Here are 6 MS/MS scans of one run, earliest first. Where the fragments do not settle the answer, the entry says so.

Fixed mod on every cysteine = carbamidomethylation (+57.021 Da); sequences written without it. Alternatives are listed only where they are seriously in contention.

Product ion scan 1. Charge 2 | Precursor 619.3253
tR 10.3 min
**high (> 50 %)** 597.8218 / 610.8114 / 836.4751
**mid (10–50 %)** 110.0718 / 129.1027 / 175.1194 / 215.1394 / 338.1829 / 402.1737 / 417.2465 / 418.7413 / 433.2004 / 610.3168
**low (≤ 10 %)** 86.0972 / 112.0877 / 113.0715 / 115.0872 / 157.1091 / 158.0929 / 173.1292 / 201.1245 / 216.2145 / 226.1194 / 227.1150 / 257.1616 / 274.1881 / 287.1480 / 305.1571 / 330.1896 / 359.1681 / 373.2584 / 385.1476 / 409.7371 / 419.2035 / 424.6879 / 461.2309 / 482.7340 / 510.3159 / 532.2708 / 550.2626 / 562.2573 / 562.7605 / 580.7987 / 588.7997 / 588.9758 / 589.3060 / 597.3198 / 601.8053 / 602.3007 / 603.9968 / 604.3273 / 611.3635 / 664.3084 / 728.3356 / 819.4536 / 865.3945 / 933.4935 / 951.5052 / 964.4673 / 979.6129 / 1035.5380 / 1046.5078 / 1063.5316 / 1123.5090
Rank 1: [Carbamyl]-SRDPQTHVVR (70%)
Assigned peaks:
- y1+, 175.1194
- y2+, 274.1881
- y3+, 373.2584
- y4+, 510.3159
- y5+, 611.3635
- y7+, 836.4751
- y7++, 418.7413
- y8+, 951.5052
- b2+, 287.1480
- b3+, 402.1737
- b6+, 728.3356
- b7+, 865.3945
- b7++, 433.2004
- b8+, 964.4673
- b8++, 482.7340
- b9+, 1063.5316
- b9++, 532.2708
- y1-H2O+, 157.1091
- y1-NH3+, 158.0929
- y2-NH3+, 257.1616
- y7-NH3+, 819.4536
- y7-H2O++, 409.7371
- y8-H2O+, 933.4935
- b3-NH3+, 385.1476
- b7-NH3++, 424.6879
- b9-NH3+, 1046.5078
- a9+, 1035.5380
- precursor-H2O++, 610.3168
- precursor-NH3++, 610.8114
- internal PQ, 226.1194
- internal THV, 338.1829
- H immonium, 110.0718
- R-NH3 immonium, 112.0877

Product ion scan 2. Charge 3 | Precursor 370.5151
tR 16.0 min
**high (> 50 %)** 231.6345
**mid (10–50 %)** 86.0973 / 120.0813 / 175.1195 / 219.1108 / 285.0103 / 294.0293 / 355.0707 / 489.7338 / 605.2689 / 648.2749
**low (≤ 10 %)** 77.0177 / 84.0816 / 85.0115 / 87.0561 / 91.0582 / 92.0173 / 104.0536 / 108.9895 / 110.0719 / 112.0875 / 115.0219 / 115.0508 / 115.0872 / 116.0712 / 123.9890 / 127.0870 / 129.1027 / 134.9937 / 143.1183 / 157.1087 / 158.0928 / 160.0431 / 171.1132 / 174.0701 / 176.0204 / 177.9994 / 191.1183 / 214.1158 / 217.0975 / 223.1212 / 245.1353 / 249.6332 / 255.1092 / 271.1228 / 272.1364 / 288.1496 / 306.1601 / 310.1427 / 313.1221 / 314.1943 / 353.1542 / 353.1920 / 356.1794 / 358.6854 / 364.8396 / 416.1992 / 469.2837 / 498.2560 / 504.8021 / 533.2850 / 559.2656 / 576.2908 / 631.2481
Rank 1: not identified

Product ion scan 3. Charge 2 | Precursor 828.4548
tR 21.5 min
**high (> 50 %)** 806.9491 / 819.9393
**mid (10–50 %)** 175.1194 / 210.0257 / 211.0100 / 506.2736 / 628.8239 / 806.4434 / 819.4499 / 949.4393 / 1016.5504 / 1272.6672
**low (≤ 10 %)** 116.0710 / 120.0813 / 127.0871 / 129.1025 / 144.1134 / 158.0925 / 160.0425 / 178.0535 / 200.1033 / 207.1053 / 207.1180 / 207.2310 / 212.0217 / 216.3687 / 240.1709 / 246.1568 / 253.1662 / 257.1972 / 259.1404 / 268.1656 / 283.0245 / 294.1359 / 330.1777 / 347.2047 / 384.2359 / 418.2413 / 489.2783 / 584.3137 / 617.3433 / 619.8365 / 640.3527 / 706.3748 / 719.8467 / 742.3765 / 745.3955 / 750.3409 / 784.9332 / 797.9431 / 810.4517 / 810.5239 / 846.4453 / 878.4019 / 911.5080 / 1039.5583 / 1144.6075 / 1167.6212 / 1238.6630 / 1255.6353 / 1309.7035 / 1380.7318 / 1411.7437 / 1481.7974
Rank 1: [Carbamyl]-AIRQQGLTQQAAATR (70%)
Assigned peaks:
- y1+, 175.1194
- y3+, 347.2047
- y4+, 418.2413
- y5+, 489.2783
- y6+, 617.3433
- y7+, 745.3955
- y8+, 846.4453
- y10+, 1016.5504
- y11+, 1144.6075
- y12+, 1272.6672
- b3+, 384.2359
- b5+, 640.3527
- b7+, 810.4517
- b8+, 911.5080
- b9+, 1039.5583
- b10+, 1167.6212
- b10++, 584.3137
- b11+, 1238.6630
- b11++, 619.8365
- b12+, 1309.7035
- b13+, 1380.7318
- y1-NH3+, 158.0925
- y2-NH3+, 259.1404
- y3-NH3+, 330.1777
- y12-NH3+, 1255.6353
- y13-NH3+, 1411.7437
- y13-NH3++, 706.3748
- precursor-H2O++, 819.4499
- precursor-NH3++, 819.9393
- internal QA, 200.1033

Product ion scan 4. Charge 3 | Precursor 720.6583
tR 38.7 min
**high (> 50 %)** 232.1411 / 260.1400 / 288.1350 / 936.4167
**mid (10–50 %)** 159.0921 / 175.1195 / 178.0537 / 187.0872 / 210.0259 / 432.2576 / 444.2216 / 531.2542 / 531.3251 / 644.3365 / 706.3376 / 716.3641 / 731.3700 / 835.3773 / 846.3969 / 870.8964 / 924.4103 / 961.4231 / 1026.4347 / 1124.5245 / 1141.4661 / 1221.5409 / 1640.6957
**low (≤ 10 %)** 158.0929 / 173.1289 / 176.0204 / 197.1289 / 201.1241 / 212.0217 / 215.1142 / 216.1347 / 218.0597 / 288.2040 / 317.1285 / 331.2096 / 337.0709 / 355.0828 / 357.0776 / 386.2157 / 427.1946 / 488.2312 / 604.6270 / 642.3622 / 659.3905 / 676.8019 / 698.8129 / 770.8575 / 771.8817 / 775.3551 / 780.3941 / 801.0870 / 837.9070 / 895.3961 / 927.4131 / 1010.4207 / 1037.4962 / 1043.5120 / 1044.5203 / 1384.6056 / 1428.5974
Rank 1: TWMAERYPYDDSLSPDGR isolated at M+1 (99%)
Modifications: none
Protein match: Probable phosphoketolase (NITINOP_0707, A0A0S4KVN5)
Order not fixed by the main ion series: T1-W2, P8-Y9, P15-D16
Assigned peaks:
- y1+, 175.1195
- y2+, 232.1411
- y4+, 444.2216
- y5+, 531.2542
- y6+, 644.3365
- y7+, 731.3700
- y8+, 846.3969
- y9+, 961.4231
- y11+, 1221.5409
- y12+, 1384.6056
- y13++, 770.8575
- y14++, 835.3773
- y15++, 870.8964
- y16++, 936.4167
- b2+, 288.1350
- b6+, 775.3551
- b11+, 1428.5974
- y1-NH3+, 158.0929
- y2-NH3+, 215.1142
- y4-NH3+, 427.1946
- y16-H2O++, 927.4131
- a2+, 260.1400
- internal SL-CO, 173.1289
- internal SL, 201.1241
- internal MAER, 488.2312
- W immonium, 159.0921

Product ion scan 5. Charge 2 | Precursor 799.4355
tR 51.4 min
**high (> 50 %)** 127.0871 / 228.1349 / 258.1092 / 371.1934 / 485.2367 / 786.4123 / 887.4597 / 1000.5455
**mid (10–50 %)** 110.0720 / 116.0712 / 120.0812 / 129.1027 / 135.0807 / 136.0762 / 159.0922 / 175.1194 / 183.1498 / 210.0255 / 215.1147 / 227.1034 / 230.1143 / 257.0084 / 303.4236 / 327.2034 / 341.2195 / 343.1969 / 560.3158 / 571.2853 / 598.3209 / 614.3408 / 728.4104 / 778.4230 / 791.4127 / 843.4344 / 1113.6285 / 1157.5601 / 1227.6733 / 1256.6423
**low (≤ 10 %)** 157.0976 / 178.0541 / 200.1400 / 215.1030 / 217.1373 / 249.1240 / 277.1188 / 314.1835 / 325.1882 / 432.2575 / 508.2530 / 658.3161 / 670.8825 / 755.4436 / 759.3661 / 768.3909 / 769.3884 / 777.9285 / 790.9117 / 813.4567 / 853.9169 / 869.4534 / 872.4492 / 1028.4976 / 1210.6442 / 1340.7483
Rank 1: [Carbamyl]-DVLNLLTPEQREK (85%)
Modifications: carbamylation on the N-terminus
Protein match: Periplasmic heavy metal sensor (NITINOP_2655, A0A0S4KYV7)
Order not fixed by the main ion series: D1-V2, P8-E9, R11-K13
Assigned peaks:
- y3+, 432.2575
- y4+, 560.3158
- y6+, 786.4123
- y7+, 887.4597
- y8+, 1000.5455
- y9+, 1113.6285
- y10+, 1227.6733
- y10++, 614.3408
- y11+, 1340.7483
- y11++, 670.8825
- b2+, 258.1092
- b3+, 371.1934
- b4+, 485.2367
- b5+, 598.3209
- y1-H2O+, 129.1027
- y6-NH3+, 769.3884
- y7-H2O+, 869.4534
- y10-NH3+, 1210.6442
- a2+, 230.1143
- a3+, 343.1969
- precursor-NH3++, 790.9117
- internal LN-CO, 200.1400
- internal PE, 227.1034
- internal LN, 228.1349
- internal VLN, 327.2034
- internal LNL, 341.2195
- precursor-NH3++ isotope, 791.4127

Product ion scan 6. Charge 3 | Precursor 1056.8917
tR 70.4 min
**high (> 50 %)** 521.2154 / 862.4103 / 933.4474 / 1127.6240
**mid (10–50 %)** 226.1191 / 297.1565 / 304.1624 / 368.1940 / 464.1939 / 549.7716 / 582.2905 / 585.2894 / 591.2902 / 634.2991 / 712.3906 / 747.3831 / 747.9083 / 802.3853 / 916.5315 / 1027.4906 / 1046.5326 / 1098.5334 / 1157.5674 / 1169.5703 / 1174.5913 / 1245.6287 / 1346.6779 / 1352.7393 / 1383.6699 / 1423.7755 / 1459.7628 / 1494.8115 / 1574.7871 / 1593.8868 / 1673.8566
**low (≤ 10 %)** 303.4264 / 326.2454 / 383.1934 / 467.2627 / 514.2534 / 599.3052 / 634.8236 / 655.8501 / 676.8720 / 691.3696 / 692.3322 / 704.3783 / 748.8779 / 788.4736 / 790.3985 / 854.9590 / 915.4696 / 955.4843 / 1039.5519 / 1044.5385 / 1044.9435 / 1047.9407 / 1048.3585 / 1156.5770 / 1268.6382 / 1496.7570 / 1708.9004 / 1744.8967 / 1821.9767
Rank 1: VLIPVHEQPNPQAAVDLTAQLADLLGCER isolated at M+1 (99%)
Modifications: only the fixed ones
Protein match: Putative Universal stress protein (NITINOP_2626, A0A0S4KWP8)
Order not fixed by the main ion series: V1-I3, P4-E7, P9-N10, P11-Q12, E28-R29
Assigned peaks:
- y2+, 304.1624
- y3+, 464.1939
- y4+, 521.2154
- y5+, 634.2991
- y6+, 747.3831
- y7+, 862.4103
- y8+, 933.4474
- y9+, 1046.5326
- y10+, 1174.5913
- y11+, 1245.6287
- y12+, 1346.6779
- y13+, 1459.7628
- y14+, 1574.7871
- y15+, 1673.8566
- y16+, 1744.8967
- b3+, 326.2454
- b7+, 788.4736
- b8+, 916.5315
- b10+, 1127.6240
- b12+, 1352.7393
- b12++, 676.8720
- b13+, 1423.7755
- b13++, 712.3906
- b14+, 1494.8115
- b14++, 747.9083
- b15+, 1593.8868
- b16+, 1708.9004
- b16++, 854.9590
- b17+, 1821.9767
- y10-H2O+, 1156.5770
- y10-NH3+, 1157.5674
- internal QP, 226.1191
- internal PQA, 297.1565
- internal PQAA, 368.1940
- internal PQAAV, 467.2627
- internal PQAAVD, 582.2905
- internal PVHEQ, 591.2902

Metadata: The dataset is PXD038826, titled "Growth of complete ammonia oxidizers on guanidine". The analysed material came from Candidatus Nitrospira inopinata. Digested with trypsin. Instrument: Q Exactive HF (fragmentation by HCD).